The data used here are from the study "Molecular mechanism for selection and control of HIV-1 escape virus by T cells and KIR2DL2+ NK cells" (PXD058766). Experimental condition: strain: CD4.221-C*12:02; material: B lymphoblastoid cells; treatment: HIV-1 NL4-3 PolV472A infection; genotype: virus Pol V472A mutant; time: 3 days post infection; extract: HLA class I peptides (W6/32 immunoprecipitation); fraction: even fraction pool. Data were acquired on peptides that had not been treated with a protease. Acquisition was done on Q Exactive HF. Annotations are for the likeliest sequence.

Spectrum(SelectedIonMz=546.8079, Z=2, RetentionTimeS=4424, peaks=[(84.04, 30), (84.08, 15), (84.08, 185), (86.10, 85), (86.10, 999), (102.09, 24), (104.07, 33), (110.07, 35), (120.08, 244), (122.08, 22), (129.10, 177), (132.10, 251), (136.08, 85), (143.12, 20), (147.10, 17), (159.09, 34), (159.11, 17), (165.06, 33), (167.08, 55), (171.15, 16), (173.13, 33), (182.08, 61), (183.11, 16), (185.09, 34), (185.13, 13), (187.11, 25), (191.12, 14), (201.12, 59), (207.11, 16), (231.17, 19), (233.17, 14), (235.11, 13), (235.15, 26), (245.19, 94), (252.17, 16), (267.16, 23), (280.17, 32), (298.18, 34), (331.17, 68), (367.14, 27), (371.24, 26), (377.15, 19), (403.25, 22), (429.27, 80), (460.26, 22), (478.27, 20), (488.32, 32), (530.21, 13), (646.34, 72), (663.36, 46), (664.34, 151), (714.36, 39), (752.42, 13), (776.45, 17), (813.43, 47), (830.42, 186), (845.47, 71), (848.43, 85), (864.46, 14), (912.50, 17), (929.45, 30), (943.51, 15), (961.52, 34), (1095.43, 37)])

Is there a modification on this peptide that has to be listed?
No.

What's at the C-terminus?
It is leucine or isoleucine (L/I).

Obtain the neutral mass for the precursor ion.
1091.601 Da, from (m/z − 1.00728) × 2.

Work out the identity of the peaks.
132.10 (y1); 245.19 (y2); 429.27 (y4); 478.27 (b4); 664.34 (b5); 848.43 (b7); 961.52 (b8); 460.26 (b4-H2O); 646.34 (b5-H2O); 830.42 (b7-H2O); 943.51 (b8-H2O); 167.08 (int. PS-H2O); 173.13 (int. SI-CO); 183.11 (int. SI-H2O); 185.09 (int. PS); 201.12 (int. SI); 280.17 (int. PSI-H2O); 298.18 (int. PSI); 84.08 (K-NH3 immonium); 86.10 (L/I immonium); 120.08 (F immonium); 159.09 (W immonium)

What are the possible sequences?
KTFTWPSIL (prob. 99%)

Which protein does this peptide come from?
Zinc finger protein 253 (ZNF253, O75346, Homo sapiens), residues 403 to 411.

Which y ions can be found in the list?
y1, y2 and y4.